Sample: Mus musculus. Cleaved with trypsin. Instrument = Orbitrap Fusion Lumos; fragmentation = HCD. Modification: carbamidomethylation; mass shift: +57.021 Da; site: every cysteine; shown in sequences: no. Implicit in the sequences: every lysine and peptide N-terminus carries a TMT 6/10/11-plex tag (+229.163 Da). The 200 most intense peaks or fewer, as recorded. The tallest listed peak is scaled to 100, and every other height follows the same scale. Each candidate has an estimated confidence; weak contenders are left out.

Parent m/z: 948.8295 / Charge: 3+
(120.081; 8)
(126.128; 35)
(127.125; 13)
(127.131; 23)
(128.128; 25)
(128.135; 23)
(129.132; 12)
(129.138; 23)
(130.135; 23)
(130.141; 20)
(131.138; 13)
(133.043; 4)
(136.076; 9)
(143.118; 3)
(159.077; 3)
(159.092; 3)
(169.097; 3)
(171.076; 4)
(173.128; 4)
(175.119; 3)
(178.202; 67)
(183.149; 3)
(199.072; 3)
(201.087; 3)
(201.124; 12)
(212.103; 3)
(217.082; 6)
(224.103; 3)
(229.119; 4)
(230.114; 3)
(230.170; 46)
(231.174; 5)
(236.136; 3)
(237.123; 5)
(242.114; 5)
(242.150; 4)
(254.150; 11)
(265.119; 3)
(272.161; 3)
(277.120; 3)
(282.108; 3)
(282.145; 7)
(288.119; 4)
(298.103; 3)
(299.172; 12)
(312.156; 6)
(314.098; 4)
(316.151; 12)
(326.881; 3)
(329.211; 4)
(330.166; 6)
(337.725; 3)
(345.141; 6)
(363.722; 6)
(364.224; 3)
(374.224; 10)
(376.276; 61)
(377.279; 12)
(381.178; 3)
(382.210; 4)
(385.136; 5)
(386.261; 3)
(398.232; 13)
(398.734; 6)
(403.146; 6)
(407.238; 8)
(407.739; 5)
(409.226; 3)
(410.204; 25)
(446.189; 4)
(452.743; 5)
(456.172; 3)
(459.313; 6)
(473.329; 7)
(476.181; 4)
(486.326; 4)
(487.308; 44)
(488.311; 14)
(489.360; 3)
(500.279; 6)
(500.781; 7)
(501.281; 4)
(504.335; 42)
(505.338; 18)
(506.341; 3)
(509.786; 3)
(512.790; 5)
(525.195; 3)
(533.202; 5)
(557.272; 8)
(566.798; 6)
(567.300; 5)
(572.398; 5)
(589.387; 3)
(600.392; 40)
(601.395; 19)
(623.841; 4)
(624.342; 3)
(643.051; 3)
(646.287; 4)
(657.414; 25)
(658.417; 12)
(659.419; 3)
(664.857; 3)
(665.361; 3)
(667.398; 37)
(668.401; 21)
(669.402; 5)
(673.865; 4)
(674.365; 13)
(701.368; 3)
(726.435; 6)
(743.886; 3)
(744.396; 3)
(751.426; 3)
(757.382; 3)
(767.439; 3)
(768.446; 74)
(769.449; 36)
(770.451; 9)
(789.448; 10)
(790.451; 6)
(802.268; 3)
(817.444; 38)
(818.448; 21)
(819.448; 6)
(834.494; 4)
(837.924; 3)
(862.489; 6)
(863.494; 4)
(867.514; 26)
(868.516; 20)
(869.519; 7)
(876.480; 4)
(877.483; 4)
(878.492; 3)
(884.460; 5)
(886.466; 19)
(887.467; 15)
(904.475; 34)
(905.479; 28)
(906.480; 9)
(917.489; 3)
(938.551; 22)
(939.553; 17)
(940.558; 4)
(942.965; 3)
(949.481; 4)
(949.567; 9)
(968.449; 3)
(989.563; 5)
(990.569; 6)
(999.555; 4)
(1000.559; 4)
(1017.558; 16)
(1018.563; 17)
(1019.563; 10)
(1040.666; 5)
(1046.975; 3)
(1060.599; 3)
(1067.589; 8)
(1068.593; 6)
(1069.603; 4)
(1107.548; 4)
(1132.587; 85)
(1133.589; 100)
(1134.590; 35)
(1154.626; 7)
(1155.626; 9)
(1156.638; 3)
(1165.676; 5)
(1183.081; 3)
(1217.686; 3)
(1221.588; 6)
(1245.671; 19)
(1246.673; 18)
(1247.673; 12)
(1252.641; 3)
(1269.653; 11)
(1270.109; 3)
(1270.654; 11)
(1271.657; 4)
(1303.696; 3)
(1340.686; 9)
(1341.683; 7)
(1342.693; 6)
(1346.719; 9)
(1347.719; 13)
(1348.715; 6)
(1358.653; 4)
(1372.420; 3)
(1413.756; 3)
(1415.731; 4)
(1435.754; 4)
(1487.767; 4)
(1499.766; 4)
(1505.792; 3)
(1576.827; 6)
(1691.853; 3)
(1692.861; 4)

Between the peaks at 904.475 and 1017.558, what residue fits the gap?
With a residue mass of 113.084, leucine or isoleucine (L/I) matches the gap of 113.083.

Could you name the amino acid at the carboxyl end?
Lysine, symbol K.

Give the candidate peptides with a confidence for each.
GSLLGCSIDITSAADSEAVTYQK
Confidence: 99%

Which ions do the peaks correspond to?
126.128 -> reporter ion, 127.125 -> reporter ion, 127.131 -> reporter ion, 128.128 -> reporter ion, 128.135 -> reporter ion, 129.132 -> reporter ion, 129.138 -> reporter ion, 130.135 -> reporter ion, 130.141 -> reporter ion, 131.138 -> reporter ion, 133.043 -> C(cam) immonium, 136.076 -> Y immonium, 159.077 -> int SA, 173.128 -> int SL-CO, 199.072 -> int SE-H2O, 201.087 -> int EA, 201.124 -> int SL, 212.103 -> int SAA-H2O, 217.082 -> int SE, 229.119 -> int ID, 230.114 -> int SAA, 230.170 -> whole tag, 231.174 -> whole tag isotope, 237.123 -> int TY-CO, 254.150 -> int AVT-H2O, 265.119 -> int TY, 272.161 -> int AVT, 288.119 -> int SEA, 312.156 -> int DIT-H2O, 316.151 -> int SID, 330.166 -> int DIT, 345.141 -> int SAAD, 374.224 -> b2, 376.276 -> y1, 377.279 -> y1 isotope, 403.146 -> int ADSE, 459.313 -> a3, 476.181 -> int CSID, 486.326 -> y2-H2O, 487.308 -> b3, 488.311 -> b3 isotope, 504.335 -> y2, 505.338 -> y2 isotope, 506.341 -> y2 2nd isotope, 572.398 -> a4, 600.392 -> b4, 601.395 -> b4 isotope, 657.414 -> b5, 658.417 -> b5 isotope, 659.419 -> b5 2nd isotope, 667.398 -> y3, 668.401 -> y3 isotope, 669.402 -> y3 2nd isotope, 751.426 -> y4-NH3, 768.446 -> y4, 769.449 -> y4 isotope, 770.451 -> y4 2nd isotope, 789.448 -> a6, 790.451 -> a6 isotope, 817.444 -> b6, 818.448 -> b6 isotope, 819.448 -> b6 2nd isotope, 867.514 -> y5, 868.516 -> y5 isotope, 869.519 -> y5 2nd isotope, 876.480 -> a7, 886.466 -> b7-H2O, 887.467 -> b7-H2O isotope, 904.475 -> b7, 905.479 -> b7 isotope, 906.480 -> b7 2nd isotope, 938.551 -> y6, 939.553 -> y6 isotope, 940.558 -> y6 2nd isotope, 989.563 -> a8, 990.569 -> a8 isotope, 999.555 -> b8-H2O, 1000.559 -> b8-H2O isotope, 1017.558 -> b8, 1018.563 -> b8 isotope, 1019.563 -> b8 2nd isotope, 1067.589 -> y7, 1068.593 -> y7 isotope, 1069.603 -> y7 2nd isotope, 1132.587 -> b9, 1133.589 -> b9 isotope, 1134.590 -> b9 2nd isotope, 1154.626 -> y8, 1155.626 -> y8 isotope, 1156.638 -> y8 2nd isotope, 1245.671 -> b10, 1246.673 -> b10 isotope, 1247.673 -> b10 2nd isotope, 1269.653 -> y9, 1270.654 -> y9 isotope, 1271.657 -> y9 2nd isotope, 1340.686 -> y10, 1341.683 -> y10 isotope, 1342.693 -> y10 2nd isotope, 1346.719 -> b11, 1347.719 -> b11 isotope, 1348.715 -> b11 2nd isotope, 1415.731 -> b12-H2O

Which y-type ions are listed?
y1, y2, y3, y4, y5, y6, y7, y8, y9 and y10.

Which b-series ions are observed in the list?
b2, b3, b4, b5, b6, b7, b8, b9, b10 and b11.

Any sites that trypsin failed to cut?
None.